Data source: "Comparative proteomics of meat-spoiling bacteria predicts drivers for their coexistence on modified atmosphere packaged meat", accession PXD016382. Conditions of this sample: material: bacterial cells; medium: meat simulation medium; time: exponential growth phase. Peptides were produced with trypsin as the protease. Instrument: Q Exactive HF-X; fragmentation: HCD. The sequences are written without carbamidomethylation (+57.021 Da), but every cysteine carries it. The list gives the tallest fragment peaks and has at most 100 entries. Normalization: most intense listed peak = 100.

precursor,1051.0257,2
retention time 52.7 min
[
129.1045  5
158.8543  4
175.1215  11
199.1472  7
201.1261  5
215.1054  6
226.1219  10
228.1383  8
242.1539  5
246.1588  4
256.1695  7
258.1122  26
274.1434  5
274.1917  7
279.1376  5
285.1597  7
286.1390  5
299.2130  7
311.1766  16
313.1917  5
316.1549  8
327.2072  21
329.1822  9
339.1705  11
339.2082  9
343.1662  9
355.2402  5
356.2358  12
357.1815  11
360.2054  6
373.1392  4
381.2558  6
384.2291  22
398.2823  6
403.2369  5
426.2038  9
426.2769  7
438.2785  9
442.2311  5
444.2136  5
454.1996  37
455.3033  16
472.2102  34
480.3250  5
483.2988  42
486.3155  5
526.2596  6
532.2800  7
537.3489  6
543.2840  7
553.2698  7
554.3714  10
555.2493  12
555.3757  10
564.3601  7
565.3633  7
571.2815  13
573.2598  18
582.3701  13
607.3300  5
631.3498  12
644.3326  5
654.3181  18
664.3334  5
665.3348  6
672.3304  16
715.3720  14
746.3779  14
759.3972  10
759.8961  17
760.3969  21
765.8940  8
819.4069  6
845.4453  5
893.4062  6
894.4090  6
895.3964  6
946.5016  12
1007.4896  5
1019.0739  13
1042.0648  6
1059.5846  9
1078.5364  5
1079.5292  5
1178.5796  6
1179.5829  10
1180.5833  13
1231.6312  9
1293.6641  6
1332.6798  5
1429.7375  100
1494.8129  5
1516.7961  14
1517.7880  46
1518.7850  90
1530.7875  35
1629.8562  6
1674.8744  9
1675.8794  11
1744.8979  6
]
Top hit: EGAVDVTPTGDITVDVEEVR (fairly high)
Mass error: +6.9 ppm | Matched intensity: 40% | Measured neutral mass: 2100.037 Da
Peaks accounted for:
  175.1215 y1
  228.1383 int GAV
  258.1122 b3
  274.1917 y2
  316.1549 int DVT
  339.1705 b4-H2O
  343.1662 int GAVD
  357.1815 b4
  403.2369 y3
  444.2136 a5
  454.1996 b5-H2O
  472.2102 b5
  532.2800 y4
  543.2840 a6
  553.2698 b6-H2O
  571.2815 b6
  631.3498 y5
  644.3326 a7
  654.3181 b7-H2O
  672.3304 b7
  715.3720 y13++
  746.3779 y6
  765.8940 y14++
  845.4453 y7
  946.5016 y8
  1059.5846 y9
  1231.6312 y11
  1332.6798 y12
  1429.7375 y13
  1530.7875 y14
  1629.8562 y15
  1744.8979 y16